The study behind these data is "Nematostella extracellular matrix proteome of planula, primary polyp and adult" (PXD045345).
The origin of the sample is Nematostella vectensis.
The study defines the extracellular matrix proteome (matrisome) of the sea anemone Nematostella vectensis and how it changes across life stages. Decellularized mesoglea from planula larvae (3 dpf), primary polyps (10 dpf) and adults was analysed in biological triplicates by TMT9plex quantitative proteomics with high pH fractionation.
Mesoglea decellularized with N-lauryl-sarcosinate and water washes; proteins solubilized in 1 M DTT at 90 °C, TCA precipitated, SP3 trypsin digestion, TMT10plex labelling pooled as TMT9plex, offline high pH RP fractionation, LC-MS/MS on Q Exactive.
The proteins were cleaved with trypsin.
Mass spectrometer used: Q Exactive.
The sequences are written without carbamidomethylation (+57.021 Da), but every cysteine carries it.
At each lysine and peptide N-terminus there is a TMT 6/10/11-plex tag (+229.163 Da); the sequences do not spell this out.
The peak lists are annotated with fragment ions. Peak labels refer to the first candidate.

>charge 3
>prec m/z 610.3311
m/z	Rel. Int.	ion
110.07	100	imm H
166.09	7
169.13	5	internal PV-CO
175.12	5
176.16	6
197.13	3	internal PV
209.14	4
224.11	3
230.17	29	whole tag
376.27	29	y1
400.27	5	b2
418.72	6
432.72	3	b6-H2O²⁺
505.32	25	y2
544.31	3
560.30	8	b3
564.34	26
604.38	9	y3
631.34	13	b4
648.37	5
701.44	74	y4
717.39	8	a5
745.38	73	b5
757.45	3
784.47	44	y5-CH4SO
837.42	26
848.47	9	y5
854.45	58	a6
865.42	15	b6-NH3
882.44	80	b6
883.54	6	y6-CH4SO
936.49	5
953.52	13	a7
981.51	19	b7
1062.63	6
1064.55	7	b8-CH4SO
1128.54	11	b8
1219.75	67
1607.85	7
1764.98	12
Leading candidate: GLCANHVM[Oxidation]PVEK
Estimated confidence: 0.99
Modified residues: oxidation on M8 | Elemental formula: C73[13C]8H135N19[15N]2O22S2 | Calculated mass: 1827.9741 Da | Error: -1.4 ppm | Matched intensity: 77% | Bonds covered: 10 of 11 | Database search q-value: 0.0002 | Precursor neutral mass: 1827.971 Da | Order not shown by the fragments: G1-L2